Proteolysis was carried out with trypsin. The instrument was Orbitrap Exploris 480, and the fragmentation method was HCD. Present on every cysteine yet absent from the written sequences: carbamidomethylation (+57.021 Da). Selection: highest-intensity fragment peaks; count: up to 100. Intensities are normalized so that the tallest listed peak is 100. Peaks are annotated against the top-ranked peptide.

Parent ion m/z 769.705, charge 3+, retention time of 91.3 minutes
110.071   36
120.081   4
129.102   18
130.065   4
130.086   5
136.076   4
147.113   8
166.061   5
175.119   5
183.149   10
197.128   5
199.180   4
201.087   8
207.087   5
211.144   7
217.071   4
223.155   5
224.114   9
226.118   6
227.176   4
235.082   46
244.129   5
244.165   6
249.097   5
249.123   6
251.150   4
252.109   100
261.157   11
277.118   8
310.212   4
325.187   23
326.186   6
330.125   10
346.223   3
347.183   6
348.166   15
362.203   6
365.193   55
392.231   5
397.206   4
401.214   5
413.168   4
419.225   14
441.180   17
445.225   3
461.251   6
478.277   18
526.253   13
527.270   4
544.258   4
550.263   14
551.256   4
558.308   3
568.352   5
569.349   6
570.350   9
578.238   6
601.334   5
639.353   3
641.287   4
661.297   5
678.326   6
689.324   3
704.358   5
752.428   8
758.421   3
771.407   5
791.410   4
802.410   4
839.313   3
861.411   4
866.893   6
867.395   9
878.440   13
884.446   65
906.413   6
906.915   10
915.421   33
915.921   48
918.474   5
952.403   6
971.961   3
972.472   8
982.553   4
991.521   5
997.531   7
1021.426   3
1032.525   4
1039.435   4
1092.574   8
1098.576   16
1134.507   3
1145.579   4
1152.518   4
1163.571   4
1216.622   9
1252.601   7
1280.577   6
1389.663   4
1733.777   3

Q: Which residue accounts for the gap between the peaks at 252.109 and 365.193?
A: For a gap of 113.084, the match is leucine or isoleucine (L/I), with residue mass 113.084.

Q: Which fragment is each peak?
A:
- 147.113: y1
- 261.157: y2
- 362.203: y3
- 419.225: y4
- 550.263: y5
- 678.326: y6
- 791.410: y7
- 878.440: y8
- 991.521: y9
- 1092.574: y10
- 1252.601: y11
- 1389.663: y12
- 866.893: y15++
- 915.421: y16++
- 971.961: y17++
- 252.109: b2
- 365.193: b3
- 478.277: b4
- 129.102: y1-H2O
- 130.086: y1-NH3
- 244.129: y2-NH3
- 401.214: y4-H2O
- 661.297: y6-NH3
- 861.411: y8-NH3
- 906.413: y16-H2O++
- 906.915: y16-NH3++
- 235.082: b2-NH3
- 347.183: b3-H2O
- 348.166: b3-NH3
- 461.251: b4-NH3
- 558.308: b5-NH3
- 224.114: a2
- 183.149: int LP-CO
- 199.180: int IL-CO
- 211.144: int LP
- 223.155: int HI-CO
- 227.176: int IL
- 251.150: int HI
- 441.180: int PPMD
- 578.238: int PPMDH
- 110.071: immonium H
- 867.395: y15++ M+1
- 915.921: y16++ M+1

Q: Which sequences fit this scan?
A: NHILPPMDHCTISLQMGTNK
Probability correct: 99%

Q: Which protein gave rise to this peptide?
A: Calponin-2 (Cnn2, Q08093), residues 195 to 214.

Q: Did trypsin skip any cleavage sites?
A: There are none.